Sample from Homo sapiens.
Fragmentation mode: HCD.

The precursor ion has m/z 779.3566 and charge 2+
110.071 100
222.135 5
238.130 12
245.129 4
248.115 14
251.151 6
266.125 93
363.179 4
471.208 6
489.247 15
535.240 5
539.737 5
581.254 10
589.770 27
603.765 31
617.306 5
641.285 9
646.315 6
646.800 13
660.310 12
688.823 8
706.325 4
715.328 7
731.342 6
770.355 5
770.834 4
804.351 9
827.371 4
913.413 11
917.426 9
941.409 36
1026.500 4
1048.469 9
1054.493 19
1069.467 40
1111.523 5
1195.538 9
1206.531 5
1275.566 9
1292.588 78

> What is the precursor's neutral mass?
1556.699 Da; that is (m/z − 1.00728) times 2.

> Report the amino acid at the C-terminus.
Y, tyrosine.

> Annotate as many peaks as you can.
110.071  imm H
238.130  a3
245.129  internal PF
248.115  b3-H2O
251.151  internal HL
266.125  b3
363.179  b4
471.208  b8^2
489.247  y4
535.240  b9^2
603.765  b10^2
617.306  y5
641.285  b6
646.800  y10^2
660.310  b11^2
688.823  b12^2
715.328  y11^2
731.342  y6
770.355  prec-H2O^2
804.351  internal PFMWNQ
827.371  b7
913.413  a8
917.426  y7
941.409  b8
1048.469  y8
1069.467  b9
1195.538  y9
1206.531  b10
1275.566  y10-NH3
1292.588  y10

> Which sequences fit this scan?
AGHPFMWNQHLGY (99%)

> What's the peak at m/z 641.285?
The ion at m/z 641.285 is b6, corresponding to the first 6 residues (AGHPFM), charge 1+.